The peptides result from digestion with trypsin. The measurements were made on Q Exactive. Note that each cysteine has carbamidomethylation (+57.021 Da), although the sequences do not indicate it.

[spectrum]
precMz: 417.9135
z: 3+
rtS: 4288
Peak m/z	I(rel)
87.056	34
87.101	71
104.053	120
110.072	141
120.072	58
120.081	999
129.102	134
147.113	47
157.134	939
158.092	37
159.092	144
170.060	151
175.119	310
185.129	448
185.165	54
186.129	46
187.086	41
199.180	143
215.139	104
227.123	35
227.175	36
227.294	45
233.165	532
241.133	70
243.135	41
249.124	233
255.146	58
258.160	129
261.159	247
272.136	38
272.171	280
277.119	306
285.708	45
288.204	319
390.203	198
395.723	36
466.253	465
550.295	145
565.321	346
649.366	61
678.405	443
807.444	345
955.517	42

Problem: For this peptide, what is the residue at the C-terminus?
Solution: Arginine, written R.

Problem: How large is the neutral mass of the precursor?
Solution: By the relation M = (m/z − 1.00728) × 3, M is 1250.719 Da.

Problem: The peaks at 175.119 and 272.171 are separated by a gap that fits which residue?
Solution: The gap equals 97.052 and corresponds to proline (P), which has a residue mass of 97.053.

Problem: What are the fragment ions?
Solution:
m/z 110.072: imm. H
m/z 120.081: imm. F
m/z 157.134: a2
m/z 158.092: y1-NH3
m/z 175.119: y1
m/z 185.129: b2
m/z 199.180: internal LL-CO
m/z 215.139: internal EL-CO
m/z 227.175: internal LL
m/z 233.165: internal LF-CO
m/z 243.135: internal EL
m/z 249.124: internal FE-CO
m/z 255.146: y2-NH3
m/z 261.159: internal LF
m/z 272.171: y2
m/z 277.119: internal FE
m/z 390.203: internal LFE
m/z 466.253: y4
m/z 565.321: y5
m/z 678.405: y6
m/z 807.444: y7

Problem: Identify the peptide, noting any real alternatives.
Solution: ALLFELVGHPR
Estimated confidence: high

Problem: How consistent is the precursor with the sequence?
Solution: Error in ppm: +4.1 (calculated m/z 417.9118).